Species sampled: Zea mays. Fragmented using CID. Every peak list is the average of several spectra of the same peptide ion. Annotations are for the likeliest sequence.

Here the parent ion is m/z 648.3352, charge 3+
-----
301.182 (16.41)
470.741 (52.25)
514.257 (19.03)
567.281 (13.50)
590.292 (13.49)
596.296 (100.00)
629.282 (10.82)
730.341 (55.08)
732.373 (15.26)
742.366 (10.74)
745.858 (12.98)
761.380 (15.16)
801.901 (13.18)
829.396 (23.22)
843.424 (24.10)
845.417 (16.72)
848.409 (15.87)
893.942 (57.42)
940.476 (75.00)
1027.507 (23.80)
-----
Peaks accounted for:
y3 +PGK 301.182
y5 +EH 567.281
y6 +Y 730.341
y7 +L 843.424
y8 +P 940.476
y8^2 470.741
y9 +S 1027.507
y9^2 514.257
y14^2 801.901
y15^2 +S 845.417
y16^2 +P 893.942
y16^3 596.296
Assignment: GVPSLFSDLSPLYEHPGK
Confidence in the match: firm
Other possibilities: none
PTMs: none | Molecular formula: C90H135N21O27 | Theoretical neutral mass: 1941.9836 Da | Explained intensity: 80% | Bonds covered: 9 of 17